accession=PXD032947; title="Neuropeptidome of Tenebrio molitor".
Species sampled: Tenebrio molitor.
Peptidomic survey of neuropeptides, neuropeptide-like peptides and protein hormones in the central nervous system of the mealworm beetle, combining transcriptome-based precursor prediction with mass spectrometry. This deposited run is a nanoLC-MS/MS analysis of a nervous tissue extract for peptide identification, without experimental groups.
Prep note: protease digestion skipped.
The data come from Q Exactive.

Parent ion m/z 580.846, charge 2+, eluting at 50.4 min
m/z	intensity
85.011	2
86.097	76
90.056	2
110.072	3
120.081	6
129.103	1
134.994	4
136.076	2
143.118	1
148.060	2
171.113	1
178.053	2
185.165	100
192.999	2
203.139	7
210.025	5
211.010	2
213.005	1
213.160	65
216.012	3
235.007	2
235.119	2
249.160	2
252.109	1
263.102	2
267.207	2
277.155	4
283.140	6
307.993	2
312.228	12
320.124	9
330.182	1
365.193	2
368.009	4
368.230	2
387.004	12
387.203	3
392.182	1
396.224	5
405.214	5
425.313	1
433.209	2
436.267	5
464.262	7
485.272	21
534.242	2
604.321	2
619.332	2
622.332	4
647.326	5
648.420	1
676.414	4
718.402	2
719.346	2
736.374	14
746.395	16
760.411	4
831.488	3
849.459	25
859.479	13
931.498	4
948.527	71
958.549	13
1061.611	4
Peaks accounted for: imm(L/I) 86.10; y1 90.06; imm(H) 110.07; a2 185.17; y2 203.14; b2 213.16; internal HP 235.12; internal NH 252.11; internal PGQ 283.14; b3 312.23; internal LNH 365.19; internal PGQI 396.22; b4 425.31; internal VLNH 464.26; y5 485.27; y6 622.33; a6 648.42; b6 676.41; y7-17 719.35; y7 736.37; y8 849.46; y9-17 931.50; y9 948.53; b9 958.55; y10 1061.61
Match: VIVLNHPGQIA
Match confidence: almost certain, 99%
Modified residues: none; Molecular formula: C53H89N15O14; Monoisotopic mass: 1159.6713 Da; Explained intensity: 76%; From protein: Elongation factor 1-alpha (GEV33_007756, A0A8J6LAR4); Protein's organism: Tenebrio molitor